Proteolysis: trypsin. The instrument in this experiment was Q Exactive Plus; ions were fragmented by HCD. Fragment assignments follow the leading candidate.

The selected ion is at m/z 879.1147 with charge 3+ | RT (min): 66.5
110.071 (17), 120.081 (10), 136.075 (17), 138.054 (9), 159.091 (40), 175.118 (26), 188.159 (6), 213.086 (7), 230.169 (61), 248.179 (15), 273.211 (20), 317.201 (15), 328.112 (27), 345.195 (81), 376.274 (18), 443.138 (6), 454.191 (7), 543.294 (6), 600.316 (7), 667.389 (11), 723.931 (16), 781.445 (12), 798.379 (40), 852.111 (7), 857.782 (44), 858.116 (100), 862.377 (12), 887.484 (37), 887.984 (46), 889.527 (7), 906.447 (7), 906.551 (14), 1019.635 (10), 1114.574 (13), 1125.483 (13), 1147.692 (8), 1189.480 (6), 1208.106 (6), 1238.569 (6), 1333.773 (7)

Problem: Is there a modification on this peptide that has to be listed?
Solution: Yes, list a TMT 6/10/11-plex tag on the N-terminus, oxidation on M5 and a TMT 6/10/11-plex tag on K18.

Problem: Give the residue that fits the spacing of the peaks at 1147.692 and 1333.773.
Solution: The interval measures 186.081 and matches tryptophan (W), residue mass 186.079.

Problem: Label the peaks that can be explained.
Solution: y1 175.118 | y6 906.551 | y7 1019.635 | y8 1147.692 | y9 1333.773 | y9²⁺ 667.389 | y10²⁺ 723.931 | y11²⁺ 781.445 | y13²⁺ 887.484 | b1 345.195 | b3 543.294 | b4 600.316 | b6 862.377 | b9 1189.480 | y6-NH3 889.527 | b6-CH4SO 798.379 | b9-CH4SO 1125.483 | b10-CH4SO 1238.569 | a1 317.201 | precursor-CH4SO³⁺ 857.782 | int. DPD 328.112 | int. DPDD 443.138 | imm W 159.091 | tag ion 230.169 | precursor-CH4SO³⁺ isotope 858.116 | y13²⁺ isotope 887.984

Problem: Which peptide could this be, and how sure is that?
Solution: (tmt)-DPTGM(ox)DPDDIWQLSSSLK(tmt)R (prob. 99%)

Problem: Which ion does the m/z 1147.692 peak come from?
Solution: The m/z 1147.692 peak is y8, meaning the last 8 residues (QLSSSLKR), charge 1+.

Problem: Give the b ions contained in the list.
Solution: b1, b3, b4, b6 and b9.

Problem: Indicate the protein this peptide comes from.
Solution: Signal peptidase complex subunit 2 (Spcs2, Q9CYN2), residues 147 to 165.